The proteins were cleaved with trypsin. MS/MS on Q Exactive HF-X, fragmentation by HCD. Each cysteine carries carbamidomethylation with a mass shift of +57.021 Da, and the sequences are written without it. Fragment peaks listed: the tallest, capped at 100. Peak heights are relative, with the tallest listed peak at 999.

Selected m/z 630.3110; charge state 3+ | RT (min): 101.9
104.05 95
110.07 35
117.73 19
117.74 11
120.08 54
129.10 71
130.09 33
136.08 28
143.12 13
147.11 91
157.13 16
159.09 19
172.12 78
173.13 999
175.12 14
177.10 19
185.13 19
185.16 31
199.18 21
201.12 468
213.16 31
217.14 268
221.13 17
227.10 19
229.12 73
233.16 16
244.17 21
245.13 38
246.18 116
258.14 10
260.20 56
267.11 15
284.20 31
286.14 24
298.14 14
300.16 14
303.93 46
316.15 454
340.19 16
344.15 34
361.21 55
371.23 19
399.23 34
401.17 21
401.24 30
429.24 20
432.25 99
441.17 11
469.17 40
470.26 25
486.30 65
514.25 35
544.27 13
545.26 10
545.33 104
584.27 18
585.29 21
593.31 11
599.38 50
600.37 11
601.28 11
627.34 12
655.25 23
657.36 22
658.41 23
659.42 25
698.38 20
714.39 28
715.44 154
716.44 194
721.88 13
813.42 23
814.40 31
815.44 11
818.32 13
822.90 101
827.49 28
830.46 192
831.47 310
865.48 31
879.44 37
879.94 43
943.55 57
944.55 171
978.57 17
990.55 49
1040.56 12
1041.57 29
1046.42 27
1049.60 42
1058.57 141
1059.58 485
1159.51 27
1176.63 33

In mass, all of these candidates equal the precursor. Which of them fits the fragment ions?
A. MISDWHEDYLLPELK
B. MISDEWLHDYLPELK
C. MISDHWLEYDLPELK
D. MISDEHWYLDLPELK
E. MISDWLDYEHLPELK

Candidate D. Matched fragment ions of the b and y series: 9 for A, 9 for B, 9 for C, 13 for D and 9 for E.

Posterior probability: 0.99
Fragment annotation:
217.14: a2
822.90: y13++
104.05: imm(M)
147.11: y1
129.10: y1-H2O
486.30: y4
260.20: y2
599.38: y5
990.55: y8
879.94: y14++ 13C
245.13: b2
879.44: y14++
110.07: imm(H)
1176.63: y9
130.09: y1-NH3
814.40: y13-NH3++
714.39: y6
827.49: y7
136.08: imm(Y)
657.36: y10++
159.09: imm(W)
371.23: y3-H2O
721.88: y11++
Likely co-fragmented peptide: SLDLDGIIADVK/2 at m/z 629.85, with b2 201.12, y2 246.18, b3 316.15, y3 361.21, b4 429.24, y4 432.25, y5 545.33, b6 601.28, y6 658.41, y7 715.44, y8 830.46, y9 943.55, y10 1058.57